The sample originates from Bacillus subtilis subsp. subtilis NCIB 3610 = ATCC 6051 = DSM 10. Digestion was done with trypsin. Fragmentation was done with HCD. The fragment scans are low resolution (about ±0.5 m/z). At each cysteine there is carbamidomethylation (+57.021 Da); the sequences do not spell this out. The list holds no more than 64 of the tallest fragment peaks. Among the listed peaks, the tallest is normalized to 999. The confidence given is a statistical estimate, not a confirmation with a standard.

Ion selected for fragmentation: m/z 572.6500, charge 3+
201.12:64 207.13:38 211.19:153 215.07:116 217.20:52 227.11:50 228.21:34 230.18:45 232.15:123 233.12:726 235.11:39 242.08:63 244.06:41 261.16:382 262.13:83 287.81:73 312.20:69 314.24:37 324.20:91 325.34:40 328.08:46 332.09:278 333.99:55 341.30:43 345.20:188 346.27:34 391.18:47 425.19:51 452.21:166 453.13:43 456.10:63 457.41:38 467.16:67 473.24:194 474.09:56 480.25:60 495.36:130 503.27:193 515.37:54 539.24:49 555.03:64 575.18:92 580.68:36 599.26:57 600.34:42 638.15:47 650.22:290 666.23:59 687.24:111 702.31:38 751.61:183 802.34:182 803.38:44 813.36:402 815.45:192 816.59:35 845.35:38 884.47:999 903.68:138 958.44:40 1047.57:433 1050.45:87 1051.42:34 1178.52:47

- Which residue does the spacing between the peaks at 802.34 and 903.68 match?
  The distance between the peaks is 101.34, which fits the residue mass of threonine (T), 101.05.

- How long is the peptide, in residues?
  Residues: 15.

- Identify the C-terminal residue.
  R, that is, arginine.

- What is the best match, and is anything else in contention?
  DVPLLQFTDITQIGR
Confidence in the match: 99%

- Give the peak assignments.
  - y2+, 232.15
- y3+, 345.20
- y4+, 473.24
- y5++, 287.81
- y6+, 687.24
- y7+, 802.34
- y8+, 903.68
- y8++, 452.21
- y9+, 1050.45
- y10+, 1178.52
- y13++, 751.61
- b2+, 215.07
- b3+, 312.20
- b4+, 425.19
- b6+, 666.23
- b7+, 813.36
- b9++, 515.37
- y4+ 13C, 474.09
- y7+ 13C, 803.38
- y9+ 13C, 1051.42

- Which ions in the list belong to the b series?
  b2, b3, b4, b6, b7 and b9.